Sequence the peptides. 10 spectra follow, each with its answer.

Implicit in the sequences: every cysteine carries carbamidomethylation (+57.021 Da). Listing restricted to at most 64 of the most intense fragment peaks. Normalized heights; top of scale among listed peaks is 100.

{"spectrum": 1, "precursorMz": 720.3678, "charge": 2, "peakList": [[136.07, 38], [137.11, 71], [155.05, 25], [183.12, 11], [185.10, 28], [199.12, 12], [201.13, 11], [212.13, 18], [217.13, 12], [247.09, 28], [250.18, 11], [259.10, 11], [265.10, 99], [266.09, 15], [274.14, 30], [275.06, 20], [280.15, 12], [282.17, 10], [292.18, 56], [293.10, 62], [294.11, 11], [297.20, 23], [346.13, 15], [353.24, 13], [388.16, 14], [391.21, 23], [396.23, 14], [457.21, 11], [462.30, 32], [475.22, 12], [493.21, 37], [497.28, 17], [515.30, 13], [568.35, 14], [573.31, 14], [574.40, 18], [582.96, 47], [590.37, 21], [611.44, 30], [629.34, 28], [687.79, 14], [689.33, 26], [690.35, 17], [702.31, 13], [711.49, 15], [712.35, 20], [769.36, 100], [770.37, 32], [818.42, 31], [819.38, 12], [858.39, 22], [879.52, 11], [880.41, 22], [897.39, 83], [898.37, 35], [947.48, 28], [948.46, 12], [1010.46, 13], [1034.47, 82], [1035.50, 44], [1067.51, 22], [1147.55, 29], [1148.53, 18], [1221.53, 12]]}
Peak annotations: 136.07 [imm. Y], 137.11 [y1-H2O], 155.05 [y1], 265.10 [a2], 274.14 [y2-H2O], 292.18 [y2], 293.10 [b2], 388.16 [b3-H2O], 391.21 [y3], 462.30 [y4], 475.22 [b4-H2O], 493.21 [b4], 573.31 [y5-NH3], 574.40 [y10²⁺], 590.37 [y5], 689.33 [y6], 711.49 [parent-H2O²⁺], 818.42 [y7], 819.38 [y7 13C], 947.48 [y8], 948.46 [y8 13C], 1034.47 [y9], 1035.50 [y9 13C], 1147.55 [y10]
Candidate sequences: {"EYLSEEVQAVHK(+8.01)": 0.99}
Monoisotopic mass: 1438.7184 Da

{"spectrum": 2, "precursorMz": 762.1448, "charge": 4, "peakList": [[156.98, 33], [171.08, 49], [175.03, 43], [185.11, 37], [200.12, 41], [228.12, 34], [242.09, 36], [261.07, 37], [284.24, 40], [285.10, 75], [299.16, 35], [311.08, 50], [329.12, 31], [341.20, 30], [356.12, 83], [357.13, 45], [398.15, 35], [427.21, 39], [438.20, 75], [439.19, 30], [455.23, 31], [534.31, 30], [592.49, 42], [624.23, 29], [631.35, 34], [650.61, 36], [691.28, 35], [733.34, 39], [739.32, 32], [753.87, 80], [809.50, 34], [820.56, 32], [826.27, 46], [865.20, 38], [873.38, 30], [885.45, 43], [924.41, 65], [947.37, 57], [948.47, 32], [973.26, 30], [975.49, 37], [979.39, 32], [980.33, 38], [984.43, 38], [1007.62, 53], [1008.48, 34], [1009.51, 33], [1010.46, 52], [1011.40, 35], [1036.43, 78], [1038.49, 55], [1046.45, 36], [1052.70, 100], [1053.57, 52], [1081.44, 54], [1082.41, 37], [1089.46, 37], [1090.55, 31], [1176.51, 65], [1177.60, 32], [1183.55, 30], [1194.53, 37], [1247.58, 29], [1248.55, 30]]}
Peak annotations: 156.98 [b2], 285.10 [b3], 341.20 [y2], 356.12 [b4], 438.20 [y3], 439.19 [y3 13C], 455.23 [b5], 592.49 [b12²⁺], 624.23 [y12²⁺], 631.35 [y5], 753.87 [y15²⁺], 873.38 [y8], 975.49 [y20²⁺], 979.39 [b21²⁺], 1052.70 [y22²⁺], 1089.46 [y10], 1090.55 [y10 13C], 1176.51 [y11], 1177.60 [y11 13C], 1183.55 [b12], 1247.58 [y12]
Candidate sequences: {"GVQAVMGYK(+8.01)PGSGVVTASTASSENGAGK(+8.01)PWK(+8.01)": 0.99}
Monoisotopic mass: 3044.5452 Da

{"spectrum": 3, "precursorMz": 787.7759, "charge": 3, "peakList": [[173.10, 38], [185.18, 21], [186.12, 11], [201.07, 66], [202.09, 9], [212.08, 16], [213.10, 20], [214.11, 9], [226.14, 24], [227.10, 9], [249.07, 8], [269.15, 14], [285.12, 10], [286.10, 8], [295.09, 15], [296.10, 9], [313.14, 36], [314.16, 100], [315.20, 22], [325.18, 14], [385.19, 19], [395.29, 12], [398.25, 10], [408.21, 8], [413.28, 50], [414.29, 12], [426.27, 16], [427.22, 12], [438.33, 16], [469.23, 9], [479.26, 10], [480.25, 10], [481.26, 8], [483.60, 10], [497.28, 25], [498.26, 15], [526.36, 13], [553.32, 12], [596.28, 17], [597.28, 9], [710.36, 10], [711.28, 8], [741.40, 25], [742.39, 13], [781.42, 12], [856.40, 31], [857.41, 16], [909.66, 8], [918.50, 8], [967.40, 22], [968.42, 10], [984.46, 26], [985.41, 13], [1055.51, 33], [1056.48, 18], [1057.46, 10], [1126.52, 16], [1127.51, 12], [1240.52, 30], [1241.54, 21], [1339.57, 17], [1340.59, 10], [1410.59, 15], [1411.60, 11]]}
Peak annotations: 173.10 [a2], 201.07 [b2], 226.14 [y2], 314.16 [b3], 325.18 [y3], 385.19 [a4], 395.29 [b4-H2O], 413.28 [b4], 414.29 [b4 13C], 438.33 [y4], 526.36 [b5], 553.32 [y5], 741.40 [y7], 742.39 [y7 13C], 856.40 [y8], 857.41 [y8 13C], 909.66 [y18-H2O²⁺], 918.50 [y18²⁺], 967.40 [y9-NH3], 968.42 [y9-NH3 13C], 984.46 [y9], 985.41 [y9 13C], 1055.51 [y10], 1056.48 [y10 13C], 1126.52 [y11], 1127.51 [y11 13C], 1240.52 [y12], 1241.54 [y12 13C], 1339.57 [y13], 1340.59 [y13 13C], 1410.59 [y14], 1411.60 [y14 13C]
Candidate sequences: {"SLLVIPNTLAVNAAQDSTDLVAK(+8.01)": 0.99}
Monoisotopic mass: 2360.3042 Da

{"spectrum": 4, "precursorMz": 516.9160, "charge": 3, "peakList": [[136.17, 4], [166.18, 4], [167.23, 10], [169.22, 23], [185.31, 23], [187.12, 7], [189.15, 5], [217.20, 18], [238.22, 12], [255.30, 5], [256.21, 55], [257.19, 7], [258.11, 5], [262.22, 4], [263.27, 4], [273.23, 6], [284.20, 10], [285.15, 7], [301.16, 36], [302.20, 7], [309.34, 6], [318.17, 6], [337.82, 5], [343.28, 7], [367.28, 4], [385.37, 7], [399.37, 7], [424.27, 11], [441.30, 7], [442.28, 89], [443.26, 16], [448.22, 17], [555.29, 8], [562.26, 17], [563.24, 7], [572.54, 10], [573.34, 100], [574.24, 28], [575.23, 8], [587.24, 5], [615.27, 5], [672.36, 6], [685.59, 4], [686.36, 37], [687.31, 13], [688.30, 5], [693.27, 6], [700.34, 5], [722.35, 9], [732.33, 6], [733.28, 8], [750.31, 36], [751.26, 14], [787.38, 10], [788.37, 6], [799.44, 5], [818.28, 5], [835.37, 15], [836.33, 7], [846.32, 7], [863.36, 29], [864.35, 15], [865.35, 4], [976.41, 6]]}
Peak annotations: 167.23 [y1-H2O], 185.31 [y1], 238.22 [y2-H2O], 256.21 [y2], 273.23 [a2], 301.16 [b2], 385.37 [y3], 424.27 [y4-H2O], 442.28 [y4], 443.26 [y4 13C], 448.22 [b3], 555.29 [y5-H2O], 562.26 [b4], 563.24 [b4 13C], 573.34 [y5], 574.24 [y5 13C], 686.36 [y6], 687.31 [y6 13C], 693.27 [b5], 732.33 [b6-H2O], 733.28 [b6-NH3], 750.31 [b6], 751.26 [b6 13C], 799.44 [y7], 863.36 [b7], 864.35 [b7 13C], 976.41 [b8]
Candidate sequences: {"YHFNMGLLMGEAR(+10.01)": 0.99}
Monoisotopic mass: 1547.7253 Da

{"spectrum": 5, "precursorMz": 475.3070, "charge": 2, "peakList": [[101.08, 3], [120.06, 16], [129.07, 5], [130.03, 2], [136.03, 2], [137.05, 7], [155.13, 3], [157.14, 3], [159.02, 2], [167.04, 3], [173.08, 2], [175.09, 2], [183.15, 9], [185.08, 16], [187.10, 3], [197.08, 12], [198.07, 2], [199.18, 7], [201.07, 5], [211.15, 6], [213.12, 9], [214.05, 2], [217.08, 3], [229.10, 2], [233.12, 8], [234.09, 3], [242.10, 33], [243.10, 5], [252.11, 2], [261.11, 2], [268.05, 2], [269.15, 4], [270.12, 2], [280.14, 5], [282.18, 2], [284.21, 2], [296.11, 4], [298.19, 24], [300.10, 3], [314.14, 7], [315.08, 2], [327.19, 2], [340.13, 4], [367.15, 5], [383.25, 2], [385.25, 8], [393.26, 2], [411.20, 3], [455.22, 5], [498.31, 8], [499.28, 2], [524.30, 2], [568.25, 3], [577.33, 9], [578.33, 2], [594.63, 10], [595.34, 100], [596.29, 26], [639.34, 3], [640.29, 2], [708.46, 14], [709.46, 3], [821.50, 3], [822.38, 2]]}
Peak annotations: 101.08 [a2], 129.07 [b2], 167.04 [y1-H2O], 185.08 [y1], 242.10 [b3], 280.14 [y2-H2O], 298.19 [y2], 327.19 [a4], 367.15 [y3-H2O], 385.25 [y3], 498.31 [y4], 499.28 [y4 13C], 577.33 [y5-H2O], 595.34 [y5], 596.29 [y5 13C], 708.46 [y6], 709.46 [y6 13C], 821.50 [y7], 822.38 [y7 13C]
Candidate sequences: {"GALLPLSIR(+10.01)": 0.99}
Monoisotopic mass: 948.5996 Da

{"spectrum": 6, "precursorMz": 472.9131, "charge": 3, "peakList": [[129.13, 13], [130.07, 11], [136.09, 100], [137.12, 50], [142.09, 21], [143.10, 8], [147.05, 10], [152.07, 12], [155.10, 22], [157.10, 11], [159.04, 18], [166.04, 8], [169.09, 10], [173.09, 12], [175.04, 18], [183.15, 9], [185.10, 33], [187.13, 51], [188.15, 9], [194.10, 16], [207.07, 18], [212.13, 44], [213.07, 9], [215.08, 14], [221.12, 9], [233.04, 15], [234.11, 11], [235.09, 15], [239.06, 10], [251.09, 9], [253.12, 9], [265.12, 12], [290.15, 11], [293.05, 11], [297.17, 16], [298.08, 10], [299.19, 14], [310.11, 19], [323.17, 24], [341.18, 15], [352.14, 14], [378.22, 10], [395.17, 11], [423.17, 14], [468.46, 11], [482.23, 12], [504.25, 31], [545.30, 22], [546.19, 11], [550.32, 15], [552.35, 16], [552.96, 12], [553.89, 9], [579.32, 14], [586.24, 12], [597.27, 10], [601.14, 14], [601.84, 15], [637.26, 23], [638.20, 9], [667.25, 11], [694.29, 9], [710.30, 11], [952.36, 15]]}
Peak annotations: 136.09 [imm. Y], 155.10 [y1], 187.13 [a2], 194.10 [y2-H2O], 212.13 [y2], 215.08 [b2], 310.11 [b6-H2O²⁺ or b3-H2O], 323.17 [y3-H2O], 341.18 [y3], 504.25 [y4], 545.30 [y9²⁺], 601.84 [y10²⁺], 637.26 [b6], 638.20 [b6 13C], 667.25 [y5], 952.36 [y8]
Candidate sequences: {"LTIHGDLYYEGK(+8.01)": 0.99}
Monoisotopic mass: 1415.7176 Da

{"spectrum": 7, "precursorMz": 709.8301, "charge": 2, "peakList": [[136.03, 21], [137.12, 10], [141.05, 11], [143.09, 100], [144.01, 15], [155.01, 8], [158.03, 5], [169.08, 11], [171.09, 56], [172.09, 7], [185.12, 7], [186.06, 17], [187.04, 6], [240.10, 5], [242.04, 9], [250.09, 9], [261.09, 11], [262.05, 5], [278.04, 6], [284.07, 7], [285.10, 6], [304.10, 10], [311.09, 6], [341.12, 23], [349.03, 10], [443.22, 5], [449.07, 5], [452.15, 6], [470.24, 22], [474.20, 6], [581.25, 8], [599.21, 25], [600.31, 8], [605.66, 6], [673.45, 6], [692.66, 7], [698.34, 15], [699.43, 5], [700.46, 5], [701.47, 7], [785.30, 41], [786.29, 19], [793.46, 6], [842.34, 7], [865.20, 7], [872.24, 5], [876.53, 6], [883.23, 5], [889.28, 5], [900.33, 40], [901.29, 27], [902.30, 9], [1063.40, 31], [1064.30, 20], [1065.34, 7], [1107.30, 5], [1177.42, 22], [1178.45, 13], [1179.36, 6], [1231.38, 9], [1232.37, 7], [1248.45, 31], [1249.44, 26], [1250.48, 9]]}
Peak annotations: 136.03 [imm. Y], 143.09 [a2], 155.01 [y1], 171.09 [b2], 242.04 [b3], 284.07 [y2], 341.12 [y3], 452.15 [y4-H2O], 470.24 [y4], 581.25 [y5-H2O], 599.21 [y5], 600.31 [y5 13C], 698.34 [y6], 699.43 [y6 13C], 785.30 [y7], 786.29 [y7 13C], 883.23 [y8-NH3], 900.33 [y8], 901.29 [y8 13C], 1063.40 [y9], 1064.30 [y9 13C], 1177.42 [y10], 1178.45 [y10 13C], 1231.38 [y11-NH3], 1232.37 [y11-NH3 13C], 1248.45 [y11], 1249.44 [y11 13C]
Candidate sequences: {"AVANYDSVEEGEK(+8.01)": 0.99}
Monoisotopic mass: 1417.6453 Da

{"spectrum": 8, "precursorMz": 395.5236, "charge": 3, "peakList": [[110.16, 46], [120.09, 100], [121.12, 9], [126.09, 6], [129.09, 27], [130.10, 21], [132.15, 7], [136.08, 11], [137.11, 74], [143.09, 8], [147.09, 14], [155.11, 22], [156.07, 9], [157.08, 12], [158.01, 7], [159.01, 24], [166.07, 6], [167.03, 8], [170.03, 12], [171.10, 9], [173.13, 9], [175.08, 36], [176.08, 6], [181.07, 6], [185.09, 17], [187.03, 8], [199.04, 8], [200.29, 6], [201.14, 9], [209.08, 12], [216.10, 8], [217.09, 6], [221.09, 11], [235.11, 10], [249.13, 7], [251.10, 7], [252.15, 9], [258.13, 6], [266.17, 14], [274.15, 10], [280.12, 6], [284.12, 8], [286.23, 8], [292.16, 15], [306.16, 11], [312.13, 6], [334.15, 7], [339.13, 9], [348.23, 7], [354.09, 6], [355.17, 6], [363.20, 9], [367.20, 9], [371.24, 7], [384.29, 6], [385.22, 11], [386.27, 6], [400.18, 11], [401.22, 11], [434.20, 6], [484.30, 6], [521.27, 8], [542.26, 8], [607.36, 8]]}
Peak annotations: 110.16 [imm. H], 120.09 [imm. F], 137.11 [y1-H2O], 155.11 [y1], 159.01 [imm. W], 274.15 [y2-H2O], 292.16 [y2], 306.16 [a2], 334.15 [b2], 363.20 [y3], 434.20 [y4], 521.27 [y5]
Candidate sequences: {"FWESNSAAHK(+8.01)": 0.98}
Monoisotopic mass: 1183.5502 Da

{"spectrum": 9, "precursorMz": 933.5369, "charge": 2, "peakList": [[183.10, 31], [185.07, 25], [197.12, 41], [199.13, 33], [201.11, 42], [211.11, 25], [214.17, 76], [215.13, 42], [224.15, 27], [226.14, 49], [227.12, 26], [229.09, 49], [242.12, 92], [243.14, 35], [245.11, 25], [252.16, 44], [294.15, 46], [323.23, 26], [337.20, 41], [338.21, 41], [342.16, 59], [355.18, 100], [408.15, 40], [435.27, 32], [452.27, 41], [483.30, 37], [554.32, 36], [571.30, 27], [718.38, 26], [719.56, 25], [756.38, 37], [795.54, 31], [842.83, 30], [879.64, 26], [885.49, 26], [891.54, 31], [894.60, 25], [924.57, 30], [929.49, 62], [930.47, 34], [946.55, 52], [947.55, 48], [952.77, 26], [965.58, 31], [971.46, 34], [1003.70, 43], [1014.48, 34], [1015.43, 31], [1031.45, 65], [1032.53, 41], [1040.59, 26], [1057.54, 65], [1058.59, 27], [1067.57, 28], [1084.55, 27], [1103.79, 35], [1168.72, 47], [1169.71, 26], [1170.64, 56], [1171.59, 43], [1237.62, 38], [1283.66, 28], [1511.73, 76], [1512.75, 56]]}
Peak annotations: 214.17 [a2], 224.15 [b2-H2O], 242.12 [b2], 252.16 [y2], 323.23 [y3], 337.20 [b3-H2O], 338.21 [b3-NH3], 355.18 [b3], 435.27 [b4-NH3], 452.27 [b4], 571.30 [y5], 756.38 [y14²⁺], 924.57 [parent-H2O²⁺], 929.49 [y9], 930.47 [y9 13C], 1040.59 [y10-NH3], 1057.54 [y10], 1058.59 [y10 13C], 1067.57 [a10], 1170.64 [y11], 1171.59 [y11 13C], 1283.66 [y12], 1511.73 [y14], 1512.75 [y14 13C]
Candidate sequences: {"QLLPMLLQGTSIFTAPK(+8.01)": 0.99}
Monoisotopic mass: 1865.0576 Da

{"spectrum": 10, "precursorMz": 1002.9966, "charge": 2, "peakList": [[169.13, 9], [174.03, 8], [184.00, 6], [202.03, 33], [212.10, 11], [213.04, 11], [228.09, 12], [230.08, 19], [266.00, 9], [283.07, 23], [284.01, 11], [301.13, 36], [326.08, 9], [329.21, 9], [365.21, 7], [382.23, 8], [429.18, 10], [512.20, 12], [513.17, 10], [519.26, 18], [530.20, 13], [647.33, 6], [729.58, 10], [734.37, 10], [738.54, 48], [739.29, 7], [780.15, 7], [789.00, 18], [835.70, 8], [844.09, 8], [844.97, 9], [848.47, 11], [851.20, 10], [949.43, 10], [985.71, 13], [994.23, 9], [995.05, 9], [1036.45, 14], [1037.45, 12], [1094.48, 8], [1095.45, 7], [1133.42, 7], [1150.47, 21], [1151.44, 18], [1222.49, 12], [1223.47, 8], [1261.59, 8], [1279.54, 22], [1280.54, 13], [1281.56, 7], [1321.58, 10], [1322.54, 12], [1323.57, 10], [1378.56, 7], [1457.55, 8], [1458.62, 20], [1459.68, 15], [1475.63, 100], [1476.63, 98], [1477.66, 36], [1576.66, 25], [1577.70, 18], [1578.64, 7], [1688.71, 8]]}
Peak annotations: 174.03 [a2], 184.00 [b2-H2O], 202.03 [b2], 283.07 [b3-H2O], 301.13 [b3], 365.21 [y3-NH3], 382.23 [y3], 429.18 [b4], 512.20 [b5-H2O], 519.26 [y4], 530.20 [b5], 647.33 [y5], 734.37 [y6], 738.54 [y13²⁺], 789.00 [y14²⁺], 844.09 [y15-H2O²⁺], 848.47 [y7], 949.43 [y8], 994.23 [parent-H2O²⁺], 1036.45 [y9], 1133.42 [y10-NH3], 1150.47 [y10], 1151.44 [y10 13C], 1261.59 [y11-H2O], 1279.54 [y11], 1280.54 [y11 13C], 1378.56 [y12], 1457.55 [y13-H2O], 1458.62 [y13-NH3 or a14], 1475.63 [y13], 1476.63 [y13 13C], 1576.66 [y14], 1577.70 [y14 13C]
Candidate sequences: {"NSVQTPVENSTNSQHQVK(+8.01)": 0.99}
Monoisotopic mass: 2003.9752 Da

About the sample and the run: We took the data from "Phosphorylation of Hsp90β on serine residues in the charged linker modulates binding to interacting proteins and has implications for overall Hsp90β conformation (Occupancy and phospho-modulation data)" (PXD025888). Sample source (organism): Homo sapiens. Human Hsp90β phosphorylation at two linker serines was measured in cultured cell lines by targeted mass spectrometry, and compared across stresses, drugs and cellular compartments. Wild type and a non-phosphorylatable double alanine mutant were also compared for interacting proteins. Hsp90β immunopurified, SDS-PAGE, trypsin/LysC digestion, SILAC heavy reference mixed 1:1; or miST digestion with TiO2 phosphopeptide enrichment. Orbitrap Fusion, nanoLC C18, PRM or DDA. The instrument in this experiment was Orbitrap Fusion. Fragment tolerance: 0.5 m/z.